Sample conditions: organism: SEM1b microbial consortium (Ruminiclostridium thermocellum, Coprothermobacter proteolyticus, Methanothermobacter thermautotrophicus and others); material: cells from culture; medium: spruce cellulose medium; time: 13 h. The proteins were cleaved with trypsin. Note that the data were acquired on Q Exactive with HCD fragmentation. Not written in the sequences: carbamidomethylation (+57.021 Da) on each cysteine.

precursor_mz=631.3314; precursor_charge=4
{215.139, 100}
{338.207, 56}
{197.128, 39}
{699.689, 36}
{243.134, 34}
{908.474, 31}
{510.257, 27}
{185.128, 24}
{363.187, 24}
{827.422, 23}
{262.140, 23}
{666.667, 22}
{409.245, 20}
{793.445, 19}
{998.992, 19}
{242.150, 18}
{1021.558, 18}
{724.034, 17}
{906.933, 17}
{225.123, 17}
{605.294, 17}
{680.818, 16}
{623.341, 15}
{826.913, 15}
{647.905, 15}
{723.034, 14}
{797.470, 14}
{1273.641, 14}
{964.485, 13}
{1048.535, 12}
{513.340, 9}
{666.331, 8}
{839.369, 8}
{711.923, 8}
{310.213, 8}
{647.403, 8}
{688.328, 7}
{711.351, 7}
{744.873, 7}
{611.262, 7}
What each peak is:
- 262.140: y2+ +DK
- 363.187: y3+ +T
- 510.257: y4+ +F
- 623.341: y5+ +L
- 793.445: y7+ +GI
- 908.474: y8+ +D
- 1021.558: y9+ +L
- 1273.641: y11+ +DH
- 826.913: y14++ +HEI
- 906.933: y15++ +C
- 998.992: y17++ +AL
- 666.331: y17+++
- 1048.535: y18++ +V
- 723.034: y19+++ +A
- 243.134: b2+ +EL
- 225.123: b2-H2O+
- 338.207: b3-H2O+
- 409.245: b4-H2O+
- 215.139: a2+
- 185.128: int. LA
- 242.150: int. AVA
- 827.422: y14++ isotope
Suggested sequence: ELLAVALCHEIDHLDGILFTDK (99%)
Mods: only the fixed ones | Molecular formula: C113H180N28O35S | Error: +3.1 ppm | Intensity explained: 68% | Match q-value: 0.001 | Source protein: Peptide deformylase (def, A3DCX4) | Position in protein: 122-143 | Organism: Acetivibrio thermocellus